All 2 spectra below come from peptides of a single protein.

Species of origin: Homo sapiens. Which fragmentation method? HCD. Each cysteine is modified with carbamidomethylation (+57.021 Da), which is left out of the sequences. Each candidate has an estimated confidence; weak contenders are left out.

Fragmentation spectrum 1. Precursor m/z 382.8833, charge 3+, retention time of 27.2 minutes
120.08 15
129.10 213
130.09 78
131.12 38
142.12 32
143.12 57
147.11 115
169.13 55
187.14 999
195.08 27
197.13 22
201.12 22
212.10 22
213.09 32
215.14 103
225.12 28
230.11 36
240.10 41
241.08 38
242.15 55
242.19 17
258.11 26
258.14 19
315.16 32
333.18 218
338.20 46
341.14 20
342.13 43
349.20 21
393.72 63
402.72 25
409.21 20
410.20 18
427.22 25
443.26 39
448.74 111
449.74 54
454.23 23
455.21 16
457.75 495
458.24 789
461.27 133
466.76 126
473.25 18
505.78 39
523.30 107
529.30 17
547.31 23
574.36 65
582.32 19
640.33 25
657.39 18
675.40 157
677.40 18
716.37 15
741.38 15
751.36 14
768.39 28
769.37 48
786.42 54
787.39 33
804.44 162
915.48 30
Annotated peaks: y1-H2O at 129.10, y1-NH3 at 130.09, y1 at 147.11, a2 at 187.14, b2-H2O at 197.13, b2 at 215.14, int QE-CO at 230.11, int QE-H2O at 240.10, int LQ at 242.15, int LK at 242.19, int QE at 258.11, y2-H2O at 258.14, y3-H2O at 315.16, y3 at 333.18, y6++ at 338.20, y9+++ at 349.20, y7-H2O++ at 393.72, y7++ at 402.72, y4-H2O at 443.26, b4-H2O at 454.23, b4-NH3 at 455.21, y8-H2O++ at 457.75, y8-NH3++ at 458.24, y4 at 461.27, y8++ at 466.76, y9++ at 523.30, y5 at 574.36, y6-H2O at 657.39, y6 at 675.40, y7 at 804.44, y8-NH3 at 915.48
First choice: TLQETLKGEK (high)

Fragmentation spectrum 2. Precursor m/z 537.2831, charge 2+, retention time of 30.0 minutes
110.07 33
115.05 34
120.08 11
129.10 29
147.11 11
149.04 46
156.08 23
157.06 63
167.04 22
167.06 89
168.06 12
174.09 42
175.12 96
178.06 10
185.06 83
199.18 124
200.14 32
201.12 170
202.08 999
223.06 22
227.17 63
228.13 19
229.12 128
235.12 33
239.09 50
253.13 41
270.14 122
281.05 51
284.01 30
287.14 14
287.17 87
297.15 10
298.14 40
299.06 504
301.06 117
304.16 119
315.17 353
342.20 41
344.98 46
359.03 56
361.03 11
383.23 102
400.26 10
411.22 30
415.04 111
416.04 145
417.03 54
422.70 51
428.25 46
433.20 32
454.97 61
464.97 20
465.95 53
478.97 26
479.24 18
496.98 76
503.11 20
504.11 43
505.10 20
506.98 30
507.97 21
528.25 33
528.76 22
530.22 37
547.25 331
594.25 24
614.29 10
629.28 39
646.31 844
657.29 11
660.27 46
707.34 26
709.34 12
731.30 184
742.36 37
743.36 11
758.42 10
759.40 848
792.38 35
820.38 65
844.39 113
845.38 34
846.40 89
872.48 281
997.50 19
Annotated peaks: a2 at 174.09, y1 at 175.12, b2-NH3 at 185.06, int IL-CO at 199.18, int NI-CO at 200.14, b2 at 202.08, int IL at 227.17, int NI at 228.13, y2-NH3 at 287.14, a3 at 287.17, b3-H2O at 297.15, b3-NH3 at 298.14, y2 at 304.16, b3 at 315.17, a4 at 400.26, b4-NH3 at 411.22, b4 at 428.25, y3 at 433.20, y4-NH3 at 530.22, y4 at 547.25, y5 at 646.31, y6 at 759.40, y7 at 872.48
First choice: SNILVNQ(+0.98)ER (fairly high)

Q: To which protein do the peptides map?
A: Endonuclease/exonuclease/phosphatase family domain-containing protein 1 (EEPD1, Q7L9B9).

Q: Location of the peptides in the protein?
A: SNILVNQER (31-39), TLQETLKGEK (432-441).

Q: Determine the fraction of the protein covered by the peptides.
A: Coverage by residue: 19 of 569 (3%).